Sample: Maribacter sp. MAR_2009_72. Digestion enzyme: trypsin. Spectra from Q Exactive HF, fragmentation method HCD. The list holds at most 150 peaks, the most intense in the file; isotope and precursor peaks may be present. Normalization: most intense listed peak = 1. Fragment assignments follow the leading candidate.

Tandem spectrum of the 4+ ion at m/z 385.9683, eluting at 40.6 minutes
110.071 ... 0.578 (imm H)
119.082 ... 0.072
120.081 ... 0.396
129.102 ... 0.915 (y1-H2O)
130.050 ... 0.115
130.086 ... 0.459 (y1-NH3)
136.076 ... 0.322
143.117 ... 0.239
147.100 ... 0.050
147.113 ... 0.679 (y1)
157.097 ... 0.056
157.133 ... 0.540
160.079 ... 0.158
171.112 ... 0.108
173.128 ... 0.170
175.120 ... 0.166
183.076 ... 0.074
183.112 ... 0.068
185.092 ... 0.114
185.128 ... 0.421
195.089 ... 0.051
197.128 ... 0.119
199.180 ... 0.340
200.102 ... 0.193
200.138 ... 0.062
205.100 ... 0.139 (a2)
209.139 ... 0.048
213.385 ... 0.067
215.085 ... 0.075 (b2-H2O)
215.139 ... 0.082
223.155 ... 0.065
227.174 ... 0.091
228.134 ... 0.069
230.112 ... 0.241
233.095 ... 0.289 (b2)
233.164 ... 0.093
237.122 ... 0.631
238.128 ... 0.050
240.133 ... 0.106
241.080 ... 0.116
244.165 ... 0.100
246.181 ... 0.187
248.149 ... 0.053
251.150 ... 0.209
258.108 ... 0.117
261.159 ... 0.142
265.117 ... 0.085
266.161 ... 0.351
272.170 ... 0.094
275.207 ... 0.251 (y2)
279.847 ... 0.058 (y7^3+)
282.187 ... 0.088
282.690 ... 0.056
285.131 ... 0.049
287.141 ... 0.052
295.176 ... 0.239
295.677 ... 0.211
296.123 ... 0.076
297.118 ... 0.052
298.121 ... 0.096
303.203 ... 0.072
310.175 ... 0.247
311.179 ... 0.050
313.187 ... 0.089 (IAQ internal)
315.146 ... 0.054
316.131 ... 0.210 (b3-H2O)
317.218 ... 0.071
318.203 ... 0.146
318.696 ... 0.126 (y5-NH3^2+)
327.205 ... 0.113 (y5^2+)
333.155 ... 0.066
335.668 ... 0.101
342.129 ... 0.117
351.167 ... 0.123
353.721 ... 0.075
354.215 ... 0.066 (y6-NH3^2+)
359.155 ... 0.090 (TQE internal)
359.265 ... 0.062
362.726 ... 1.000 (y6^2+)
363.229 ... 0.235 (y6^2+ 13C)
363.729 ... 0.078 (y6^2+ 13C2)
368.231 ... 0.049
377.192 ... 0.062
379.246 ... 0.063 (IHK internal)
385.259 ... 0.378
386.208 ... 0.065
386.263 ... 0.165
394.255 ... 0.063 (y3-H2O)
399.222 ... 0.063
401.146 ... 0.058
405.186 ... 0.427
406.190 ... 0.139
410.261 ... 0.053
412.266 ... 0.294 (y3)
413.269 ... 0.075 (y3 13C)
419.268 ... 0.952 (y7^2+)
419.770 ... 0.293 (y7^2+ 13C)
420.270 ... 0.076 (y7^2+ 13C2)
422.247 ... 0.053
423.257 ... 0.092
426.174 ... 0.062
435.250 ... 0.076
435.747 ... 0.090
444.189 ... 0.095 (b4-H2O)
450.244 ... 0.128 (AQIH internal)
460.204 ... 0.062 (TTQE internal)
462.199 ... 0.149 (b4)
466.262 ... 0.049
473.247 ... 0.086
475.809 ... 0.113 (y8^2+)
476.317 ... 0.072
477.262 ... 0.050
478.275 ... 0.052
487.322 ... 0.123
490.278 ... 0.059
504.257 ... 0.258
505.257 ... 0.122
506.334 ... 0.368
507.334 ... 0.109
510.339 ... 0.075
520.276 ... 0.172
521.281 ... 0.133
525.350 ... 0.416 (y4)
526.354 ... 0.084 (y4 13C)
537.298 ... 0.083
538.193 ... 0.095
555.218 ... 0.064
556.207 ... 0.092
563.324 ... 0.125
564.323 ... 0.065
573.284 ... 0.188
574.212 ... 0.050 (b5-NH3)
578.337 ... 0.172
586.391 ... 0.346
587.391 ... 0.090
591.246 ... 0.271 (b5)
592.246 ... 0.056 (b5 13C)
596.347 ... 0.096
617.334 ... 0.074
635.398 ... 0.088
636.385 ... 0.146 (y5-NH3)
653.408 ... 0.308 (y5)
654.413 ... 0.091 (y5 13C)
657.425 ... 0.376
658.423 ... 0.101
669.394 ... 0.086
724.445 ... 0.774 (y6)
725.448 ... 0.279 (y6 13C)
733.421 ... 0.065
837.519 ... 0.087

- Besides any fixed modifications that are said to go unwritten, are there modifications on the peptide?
  No, none.

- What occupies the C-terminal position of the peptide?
  Lysine, i.e. K.

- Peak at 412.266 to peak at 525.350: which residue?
  The gap is 113.084, which matches leucine or isoleucine (L/I), residue mass 113.084.

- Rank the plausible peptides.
  MTTQELIAQIHKK
Conf.: 0.99

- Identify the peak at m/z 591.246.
  m/z: 591.246 | Ion: b5 | Description: the first 5 residues (MTTQE), charge 1+

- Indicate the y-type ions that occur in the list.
  y1, y2, y3, y4, y5, y6, y7 and y8.

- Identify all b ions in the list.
  b2, b4 and b5.

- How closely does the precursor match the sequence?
  The calculated value is m/z 385.9684, and the resulting error is -0.1 ppm.